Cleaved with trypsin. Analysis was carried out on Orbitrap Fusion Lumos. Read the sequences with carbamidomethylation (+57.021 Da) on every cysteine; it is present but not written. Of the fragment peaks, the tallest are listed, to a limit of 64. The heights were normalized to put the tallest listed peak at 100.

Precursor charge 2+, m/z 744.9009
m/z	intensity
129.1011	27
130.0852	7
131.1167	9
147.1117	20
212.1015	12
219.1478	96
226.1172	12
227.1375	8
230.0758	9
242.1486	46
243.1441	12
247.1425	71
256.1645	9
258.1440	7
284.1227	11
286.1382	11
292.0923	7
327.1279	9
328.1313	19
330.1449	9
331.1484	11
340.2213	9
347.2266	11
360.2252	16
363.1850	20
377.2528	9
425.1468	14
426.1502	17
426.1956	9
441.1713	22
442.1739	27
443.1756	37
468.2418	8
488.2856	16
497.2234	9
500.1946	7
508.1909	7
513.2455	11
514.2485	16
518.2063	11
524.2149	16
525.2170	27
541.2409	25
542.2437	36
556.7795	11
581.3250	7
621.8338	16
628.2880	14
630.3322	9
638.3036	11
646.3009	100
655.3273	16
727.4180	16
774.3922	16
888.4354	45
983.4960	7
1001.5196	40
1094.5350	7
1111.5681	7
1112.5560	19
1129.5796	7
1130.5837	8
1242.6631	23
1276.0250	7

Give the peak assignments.
  129.1011 y1-H2O
  130.0852 y1-NH3
  147.1117 y1
  219.1478 a2
  242.1486 internal-LQ
  243.1441 internal-NK
  247.1425 b2
  258.1440 y2-H2O
  284.1227 internal-PAD
  360.2252 b3
  363.1850 y3
  488.2856 b4
  500.1946 internal-PADSE
  556.7795 y10-NH3++
  621.8338 y11++
  628.2880 y6-H2O
  646.3009 y6
  774.3922 y7
  888.4354 y8
  1001.5196 y9
  1111.5681 y10-H2O
  1112.5560 y10-NH3
  1129.5796 y10
  1130.5837 y10 13C
  1242.6631 y11

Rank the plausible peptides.
FVLQINKPADSEK
Assignment confidence: 99%
Competing matches: none in contention

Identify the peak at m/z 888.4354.
What appears at m/z 888.4354 is y8, namely the last 8 residues (NKPADSEK), charge 1+.

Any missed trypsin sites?
No missed sites.

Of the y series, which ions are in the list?
y1, y3, y6, y7, y8, y9, y10 and y11.

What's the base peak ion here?
That's y6 at m/z 646.3009, in other words the last 6 residues (PADSEK), charge 1+.